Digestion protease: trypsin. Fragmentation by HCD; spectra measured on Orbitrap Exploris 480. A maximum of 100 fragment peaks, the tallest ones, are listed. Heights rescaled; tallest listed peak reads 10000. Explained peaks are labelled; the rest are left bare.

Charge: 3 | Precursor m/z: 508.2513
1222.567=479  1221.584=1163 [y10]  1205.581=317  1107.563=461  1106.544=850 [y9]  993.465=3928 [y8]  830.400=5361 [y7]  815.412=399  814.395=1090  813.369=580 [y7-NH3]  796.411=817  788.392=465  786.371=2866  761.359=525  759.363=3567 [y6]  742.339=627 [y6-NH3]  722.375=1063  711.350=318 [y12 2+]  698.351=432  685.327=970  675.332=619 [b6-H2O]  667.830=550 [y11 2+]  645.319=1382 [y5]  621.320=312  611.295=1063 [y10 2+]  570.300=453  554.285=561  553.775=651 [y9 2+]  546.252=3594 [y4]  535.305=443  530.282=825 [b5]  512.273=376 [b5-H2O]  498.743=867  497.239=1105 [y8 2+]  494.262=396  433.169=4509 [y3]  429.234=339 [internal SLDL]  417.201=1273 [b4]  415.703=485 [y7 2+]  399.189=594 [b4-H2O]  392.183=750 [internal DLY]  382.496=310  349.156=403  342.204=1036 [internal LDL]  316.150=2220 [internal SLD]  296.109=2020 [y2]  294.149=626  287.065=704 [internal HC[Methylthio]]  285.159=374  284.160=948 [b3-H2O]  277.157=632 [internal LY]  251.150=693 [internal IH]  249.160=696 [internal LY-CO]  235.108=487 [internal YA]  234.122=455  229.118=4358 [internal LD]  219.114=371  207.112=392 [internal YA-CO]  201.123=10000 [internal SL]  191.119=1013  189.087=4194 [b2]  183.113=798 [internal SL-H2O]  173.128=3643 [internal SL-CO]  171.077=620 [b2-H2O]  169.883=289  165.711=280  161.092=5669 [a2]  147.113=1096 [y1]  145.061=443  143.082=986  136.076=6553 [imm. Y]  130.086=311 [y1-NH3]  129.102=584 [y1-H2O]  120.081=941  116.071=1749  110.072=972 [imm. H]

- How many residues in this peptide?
  13 amino acid residues.

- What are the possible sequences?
  1. TSLDLYANVIHC[Methylthio]K: 99%